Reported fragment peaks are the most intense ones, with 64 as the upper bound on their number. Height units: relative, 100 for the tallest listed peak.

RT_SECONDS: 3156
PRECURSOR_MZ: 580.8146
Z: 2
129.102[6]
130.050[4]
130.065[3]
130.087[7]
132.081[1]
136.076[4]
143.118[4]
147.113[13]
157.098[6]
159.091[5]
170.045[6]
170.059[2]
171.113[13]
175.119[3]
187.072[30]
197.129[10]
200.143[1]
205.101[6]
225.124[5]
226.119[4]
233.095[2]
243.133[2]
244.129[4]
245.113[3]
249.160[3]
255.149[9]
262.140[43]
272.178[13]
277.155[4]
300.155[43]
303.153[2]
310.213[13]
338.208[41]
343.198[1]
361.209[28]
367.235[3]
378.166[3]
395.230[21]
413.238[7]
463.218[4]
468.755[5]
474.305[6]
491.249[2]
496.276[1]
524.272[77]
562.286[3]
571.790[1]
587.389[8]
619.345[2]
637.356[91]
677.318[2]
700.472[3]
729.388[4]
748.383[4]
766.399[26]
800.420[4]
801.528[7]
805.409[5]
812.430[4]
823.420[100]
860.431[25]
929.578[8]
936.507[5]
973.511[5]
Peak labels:
147.113 → y1 +K
262.140 → y2 +D
361.209 → y3 +V
766.399 → y6 +ELY
823.420 → y7 +G
936.507 → y8 +L
468.755 → y8^2
225.124 → b2 +(-17.03)-QL
338.208 → b3 +L
395.230 → b4 +G
524.272 → b5 +E
637.356 → b6 +L
800.420 → b7 +Y
129.102 → y1-H2O
130.087 → y1-NH3
244.129 → y2-H2O
245.113 → y2-NH3
343.198 → y3-H2O
748.383 → y6-H2O
805.409 → y7-H2O
619.345 → b6-H2O
197.129 → a2
310.213 → a3
367.235 → a4
496.276 → a5
143.118 → internal LG-CO
171.113 → internal LG
187.072 → internal GE
243.133 → internal EL
249.160 → internal LY-CO
277.155 → internal LY
300.155 → internal LGE
378.166 → internal YVD
413.238 → internal LLGE
463.218 → internal GELY
491.249 → internal LYVD
136.076 → imm Y
What it could be:
1) (-17.03)-QLLGELYVDK	0.99
Molecular formula: C54H85N11O17
Precursor mass error: +1.9 ppm
Matched intensity: 81%
Stretches of unproven order: Q1-L2

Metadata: The sample was obtained from Homo sapiens. Digestion: trypsin. Which fragmentation method? HCD.